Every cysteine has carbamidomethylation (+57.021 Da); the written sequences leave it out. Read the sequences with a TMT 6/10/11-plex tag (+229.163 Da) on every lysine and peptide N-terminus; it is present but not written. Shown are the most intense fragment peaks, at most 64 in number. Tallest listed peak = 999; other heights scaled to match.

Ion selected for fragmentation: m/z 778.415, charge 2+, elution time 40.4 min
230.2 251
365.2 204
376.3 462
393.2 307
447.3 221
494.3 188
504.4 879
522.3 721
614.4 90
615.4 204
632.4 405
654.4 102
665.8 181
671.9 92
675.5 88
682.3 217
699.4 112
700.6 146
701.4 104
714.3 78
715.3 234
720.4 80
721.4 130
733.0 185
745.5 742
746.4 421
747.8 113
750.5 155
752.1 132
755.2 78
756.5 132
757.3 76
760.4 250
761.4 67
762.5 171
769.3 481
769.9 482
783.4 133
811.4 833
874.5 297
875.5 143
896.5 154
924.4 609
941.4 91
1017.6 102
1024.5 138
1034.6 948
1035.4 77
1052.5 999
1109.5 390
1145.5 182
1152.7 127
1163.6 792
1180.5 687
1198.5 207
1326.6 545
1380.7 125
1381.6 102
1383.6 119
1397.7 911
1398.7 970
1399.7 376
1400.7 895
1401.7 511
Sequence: YECELQGAK, 99%
Modified residues: only the fixed ones
Theoretical neutral mass: 1554.8118 Da
Matched intensity: 59%
From protein: Breast cancer metastasis-suppressor 1 (BRMS1, Q9HCU9)
Protein's organism: Homo sapiens
Measured neutral mass: 1554.815 Da
Stretches of unproven order: none
Peaks accounted for:
1052.5	b6+
1034.6	y7+
504.4	y3+
811.4	b4+
1163.6	y8+
745.5	y5+
522.3	b2+
1180.5	b8+
924.4	b5+
769.3	prec-H2O++
376.3	y1+
746.4	y5+ isotope
632.4	y4+
1109.5	b7+
393.2	b1+
874.5	y6+
447.3	y2+
682.3	b3+
365.2	a1+
615.4	y4-NH3+
494.3	a2+
1145.5	y8-H2O+
896.5	a5+
875.5	y6+ isotope
1024.5	a6+
783.4	a4+
654.4	a3+
1017.6	y7-NH3+

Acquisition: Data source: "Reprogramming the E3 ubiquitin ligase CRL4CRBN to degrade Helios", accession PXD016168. Source organism: Homo sapiens. Proteolysis was carried out with trypsin. Data were collected with CID fragmentation on Orbitrap Fusion Lumos. Fragment m/z values are accurate only to about 0.5.